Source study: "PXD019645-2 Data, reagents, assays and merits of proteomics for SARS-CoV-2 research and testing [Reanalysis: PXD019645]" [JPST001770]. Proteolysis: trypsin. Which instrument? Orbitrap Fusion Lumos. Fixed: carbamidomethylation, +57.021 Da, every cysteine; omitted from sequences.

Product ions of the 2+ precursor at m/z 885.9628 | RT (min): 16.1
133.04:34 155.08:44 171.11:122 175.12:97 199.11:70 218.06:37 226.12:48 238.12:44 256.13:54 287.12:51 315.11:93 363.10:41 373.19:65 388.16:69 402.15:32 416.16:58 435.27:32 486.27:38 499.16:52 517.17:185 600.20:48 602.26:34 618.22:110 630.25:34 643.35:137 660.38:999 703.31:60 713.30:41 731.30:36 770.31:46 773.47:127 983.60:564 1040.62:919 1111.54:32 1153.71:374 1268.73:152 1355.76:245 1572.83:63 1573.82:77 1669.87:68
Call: TPGCSDLGPLIPQFLR
How sure: 0.99
Mods: only the fixed ones | Formula: C79H127N21O23S | Error: -1.4 ppm | Measured neutral mass: 1769.911 Da
Fragment matches: 660.38 y5; 1040.62 y9; 983.60 y8; 1153.71 y10; 1355.76 y12; 517.17 int(PGCSD); 1268.73 y11; 643.35 y5-NH3; 773.47 y6; 171.11 a2; 618.22 b6; 175.12 y1; 315.11 int(PGC); 1573.82 y14 iso1; 199.11 b2; 388.16 a4; 1669.87 y15; 373.19 int(PQF); 1572.83 y14; 703.31 a7; 416.16 b4; 256.13 b3; 600.20 b6-H2O; 226.12 int(PQ); 770.31 b8-H2O; 155.08 int(PG); 238.12 b3-H2O; 363.10 int(CSD); 713.30 b7-H2O; 486.27 int(IPQF); 218.06 int(GC); 731.30 b7; 630.25 int(PGCSDL); 133.04 Imm-C(cam); 435.27 y3; 1111.54 b11